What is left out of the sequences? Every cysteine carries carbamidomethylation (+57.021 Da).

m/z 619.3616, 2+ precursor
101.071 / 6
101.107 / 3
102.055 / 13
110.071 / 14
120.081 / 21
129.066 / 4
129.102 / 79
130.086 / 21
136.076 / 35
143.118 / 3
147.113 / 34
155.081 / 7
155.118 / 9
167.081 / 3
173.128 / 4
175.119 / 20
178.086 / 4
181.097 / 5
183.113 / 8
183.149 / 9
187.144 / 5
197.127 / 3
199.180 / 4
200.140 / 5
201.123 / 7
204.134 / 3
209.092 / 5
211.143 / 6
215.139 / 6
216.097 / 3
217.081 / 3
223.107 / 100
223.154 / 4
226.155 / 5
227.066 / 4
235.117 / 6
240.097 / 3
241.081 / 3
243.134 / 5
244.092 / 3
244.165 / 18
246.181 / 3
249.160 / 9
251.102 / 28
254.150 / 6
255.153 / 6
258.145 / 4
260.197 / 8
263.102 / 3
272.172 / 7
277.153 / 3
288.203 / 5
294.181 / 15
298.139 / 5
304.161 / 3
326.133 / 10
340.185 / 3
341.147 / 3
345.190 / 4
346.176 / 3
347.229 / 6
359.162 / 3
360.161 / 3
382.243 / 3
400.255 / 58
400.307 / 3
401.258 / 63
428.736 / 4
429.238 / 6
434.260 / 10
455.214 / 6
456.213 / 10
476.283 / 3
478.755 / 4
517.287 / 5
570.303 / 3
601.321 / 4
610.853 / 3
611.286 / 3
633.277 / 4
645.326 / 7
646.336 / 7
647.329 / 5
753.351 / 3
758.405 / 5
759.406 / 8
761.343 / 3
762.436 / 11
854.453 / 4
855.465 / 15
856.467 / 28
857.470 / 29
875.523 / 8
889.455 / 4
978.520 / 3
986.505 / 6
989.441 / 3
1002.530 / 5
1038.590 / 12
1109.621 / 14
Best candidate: KAYINTISSLK [confident, 99%]
Elemental formula: C56H96N14O17 | Intensity explained: 27% | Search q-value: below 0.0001 | Protein: A-kinase anchor protein 9 (AKAP9, Q99996) | Location: 2985-2995 | Species: Homo sapiens | Order taken from the database: N5-I7
Peaks accounted for: 101.107 a1, 129.102 y1-H2O, 130.086 y1-NH3, 136.076 immonium Y, 147.113 y1, 183.113 b2-NH3, 200.140 b2, 260.197 y2, 345.190 b3-H2O, 346.176 b3-NH3, 347.229 y3, 434.260 y4, 476.283 b4, 610.853 p-NH3^2+, 762.436 y7, 875.523 y8, 978.520 b9, 1038.590 y9, 1109.621 y10

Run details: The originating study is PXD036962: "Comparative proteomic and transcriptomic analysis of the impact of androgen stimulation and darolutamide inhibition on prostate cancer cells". The sample derives from Homo sapiens. Sample conditions: strain: VCaP; material: prostate cancer cell line. The sample was digested using trypsin. Fragmentation: HCD; instrument: Q Exactive Plus.